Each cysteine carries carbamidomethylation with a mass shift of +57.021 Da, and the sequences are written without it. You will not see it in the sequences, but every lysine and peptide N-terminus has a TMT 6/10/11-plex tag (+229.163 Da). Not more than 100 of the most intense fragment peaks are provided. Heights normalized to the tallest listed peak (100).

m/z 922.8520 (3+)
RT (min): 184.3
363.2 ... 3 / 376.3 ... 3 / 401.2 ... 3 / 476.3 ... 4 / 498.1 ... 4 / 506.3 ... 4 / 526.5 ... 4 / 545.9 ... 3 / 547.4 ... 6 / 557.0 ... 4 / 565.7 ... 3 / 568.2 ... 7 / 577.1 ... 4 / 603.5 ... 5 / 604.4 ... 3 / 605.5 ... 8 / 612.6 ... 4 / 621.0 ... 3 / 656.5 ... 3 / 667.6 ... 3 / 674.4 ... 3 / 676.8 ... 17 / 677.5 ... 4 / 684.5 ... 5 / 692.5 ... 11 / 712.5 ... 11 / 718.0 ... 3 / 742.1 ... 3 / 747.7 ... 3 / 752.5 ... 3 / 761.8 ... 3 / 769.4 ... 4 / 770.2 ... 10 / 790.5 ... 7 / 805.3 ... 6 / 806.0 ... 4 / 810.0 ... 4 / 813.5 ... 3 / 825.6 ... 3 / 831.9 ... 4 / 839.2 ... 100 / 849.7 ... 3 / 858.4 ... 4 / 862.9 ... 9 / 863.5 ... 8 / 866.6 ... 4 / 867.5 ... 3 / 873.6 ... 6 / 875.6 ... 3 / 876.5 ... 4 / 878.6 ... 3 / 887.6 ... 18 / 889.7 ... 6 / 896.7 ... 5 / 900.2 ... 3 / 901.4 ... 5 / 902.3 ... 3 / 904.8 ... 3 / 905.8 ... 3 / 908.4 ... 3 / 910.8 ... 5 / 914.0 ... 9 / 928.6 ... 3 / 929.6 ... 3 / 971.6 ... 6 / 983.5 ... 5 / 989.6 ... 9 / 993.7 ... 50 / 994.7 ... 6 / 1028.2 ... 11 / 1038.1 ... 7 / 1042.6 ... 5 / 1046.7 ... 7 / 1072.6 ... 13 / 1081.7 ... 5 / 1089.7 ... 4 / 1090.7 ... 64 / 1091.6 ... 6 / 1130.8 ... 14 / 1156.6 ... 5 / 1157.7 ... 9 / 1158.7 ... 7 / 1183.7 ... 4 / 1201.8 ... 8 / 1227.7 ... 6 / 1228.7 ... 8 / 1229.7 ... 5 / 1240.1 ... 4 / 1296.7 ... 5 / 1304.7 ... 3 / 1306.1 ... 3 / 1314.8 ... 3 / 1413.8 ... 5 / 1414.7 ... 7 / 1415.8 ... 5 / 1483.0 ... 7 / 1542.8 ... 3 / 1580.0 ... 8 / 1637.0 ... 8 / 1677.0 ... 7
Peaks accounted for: 712.5 y6, 825.6 y7 +L, 896.7 y8 +A, 993.7 y9 +P, 1130.8 y10 +H, 1201.8 y11 +A, 1314.8 y12 +I, 1483.0 y14 +PA, 742.1 y14²⁺, 1580.0 y15 +P, 790.5 y15²⁺, 1677.0 y16 +P, 839.2 y16²⁺, 889.7 y17²⁺ +T, 1038.1 y20²⁺ +PSL, 1081.7 y21²⁺ +S, 506.3 b2 +EF, 605.5 b3 +V, 692.5 b4 +S, 876.5 b6 +PS, 1090.7 b8 +LT, 1637.0 b14, 887.6 b15²⁺ +H, 1028.2 b18²⁺ +PAL, 674.4 b4-H2O, 1072.6 b8-H2O, 989.6 b7 or y19²⁺, 994.7 y9 M+1, 1091.6 b8 M+1
Match: EFVSPSLTPPPAIAHPALPTIPER (secure)
Modifications: only the fixed ones | Chemical formula: C126[13C]4H205N30[15N]O35 | Calculated mass: 2765.5319 Da | Precursor mass error: +0.8 ppm | Matched intensity: 56% | Backbone bonds with an ion: 15 of 23 | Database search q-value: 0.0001 | From protein: Unconventional prefoldin RPB5 interactor 1 (URI1, O94763) | Protein positions: 485-508 | Observed mass: 2765.534 Da | Order not shown by the fragments: E1-F2, P5-S6, P11-A12, P19-R24

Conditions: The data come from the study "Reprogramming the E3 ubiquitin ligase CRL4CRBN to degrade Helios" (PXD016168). Biological source: Homo sapiens. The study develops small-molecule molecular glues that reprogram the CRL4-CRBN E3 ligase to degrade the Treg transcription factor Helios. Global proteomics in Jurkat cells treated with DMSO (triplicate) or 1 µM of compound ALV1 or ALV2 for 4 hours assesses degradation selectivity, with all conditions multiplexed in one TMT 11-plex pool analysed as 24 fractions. The sample: run type: fraction series; strain: Jurkat; material: cells; health: T-cell acute lymphoblastic leukemia cell line; time: 4 hours; tmt channels: vehicle (DMSO) x3, ALV1 1 µM, ALV2 1 µM; fraction: 11. The digest was prepared with trypsin. Precursors were fragmented using CID; instrument: Orbitrap Fusion Lumos. Fragment tolerance: 0.5 m/z.